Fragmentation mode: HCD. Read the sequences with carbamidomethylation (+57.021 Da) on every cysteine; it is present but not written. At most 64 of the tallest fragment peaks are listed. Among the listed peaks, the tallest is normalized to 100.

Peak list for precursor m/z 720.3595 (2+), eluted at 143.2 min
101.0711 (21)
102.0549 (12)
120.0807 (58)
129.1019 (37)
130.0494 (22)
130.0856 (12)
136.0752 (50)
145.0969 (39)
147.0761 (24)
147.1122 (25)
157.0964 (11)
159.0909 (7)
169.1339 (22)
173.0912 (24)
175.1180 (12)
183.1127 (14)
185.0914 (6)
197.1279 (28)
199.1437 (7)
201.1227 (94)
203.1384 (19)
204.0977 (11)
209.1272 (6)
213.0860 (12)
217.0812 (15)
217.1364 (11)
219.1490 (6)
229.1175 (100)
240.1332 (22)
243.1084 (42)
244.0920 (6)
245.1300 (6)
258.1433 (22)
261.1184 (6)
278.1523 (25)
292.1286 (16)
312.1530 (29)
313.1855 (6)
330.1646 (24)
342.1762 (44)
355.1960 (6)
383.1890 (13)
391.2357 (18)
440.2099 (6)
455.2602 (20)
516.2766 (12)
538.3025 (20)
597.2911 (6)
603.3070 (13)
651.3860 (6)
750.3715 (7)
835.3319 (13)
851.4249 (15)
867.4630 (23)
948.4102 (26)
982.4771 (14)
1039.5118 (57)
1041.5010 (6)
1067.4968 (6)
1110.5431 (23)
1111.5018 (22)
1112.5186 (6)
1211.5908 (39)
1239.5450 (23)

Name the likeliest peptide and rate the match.
VETAGDSELFLMK
How sure: very strong

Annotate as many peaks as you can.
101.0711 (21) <unassigned>
102.0549 (12) <imm. E>
120.0807 (58) <imm. F>
129.1019 (37) <y1-H2O>
130.0494 (22) <unassigned>
130.0856 (12) <y1-NH3>
136.0752 (50) <unassigned>
145.0969 (39) <internal TA-CO>
147.0761 (24) <unassigned>
147.1122 (25) <y1>
157.0964 (11) <unassigned>
159.0909 (7) <unassigned>
169.1339 (22) <unassigned>
173.0912 (24) <internal TA>
175.1180 (12) <unassigned>
183.1127 (14) <unassigned>
185.0914 (6) <unassigned>
197.1279 (28) <unassigned>
199.1437 (7) <unassigned>
201.1227 (94) <a2>
203.1384 (19) <unassigned>
204.0977 (11) <unassigned>
209.1272 (6) <unassigned>
213.0860 (12) <unassigned>
217.0812 (15) <internal SE>
217.1364 (11) <internal LM-CO>
219.1490 (6) <unassigned>
229.1175 (100) <b2>
240.1332 (22) <unassigned>
243.1084 (42) <unassigned>
244.0920 (6) <internal AGD>
245.1300 (6) <internal LM>
258.1433 (22) <unassigned>
261.1184 (6) <unassigned>
278.1523 (25) <y2>
292.1286 (16) <unassigned>
312.1530 (29) <b3-H2O>
313.1855 (6) <unassigned>
330.1646 (24) <b3>
342.1762 (44) <unassigned>
355.1960 (6) <unassigned>
383.1890 (13) <b4-H2O>
391.2357 (18) <y3>
440.2099 (6) <b5-H2O>
455.2602 (20) <unassigned>
516.2766 (12) <unassigned>
538.3025 (20) <y4>
597.2911 (6) <y11-H2O++>
603.3070 (13) <unassigned>
651.3860 (6) <y5>
750.3715 (7) <unassigned>
835.3319 (13) <unassigned>
851.4249 (15) <unassigned>
867.4630 (23) <y7>
948.4102 (26) <unassigned>
982.4771 (14) <y8>
1039.5118 (57) <y9>
1041.5010 (6) <unassigned>
1067.4968 (6) <unassigned>
1110.5431 (23) <y10>
1111.5018 (22) <unassigned>
1112.5186 (6) <unassigned>
1211.5908 (39) <y11>
1239.5450 (23) <unassigned>

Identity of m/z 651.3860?
The ion y5 gives the peak at m/z 651.3860; it corresponds to the last 5 residues (LFLMK), charge 1+.

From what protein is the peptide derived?
Fascin (FSCN1, Q16658), residues 367 to 379.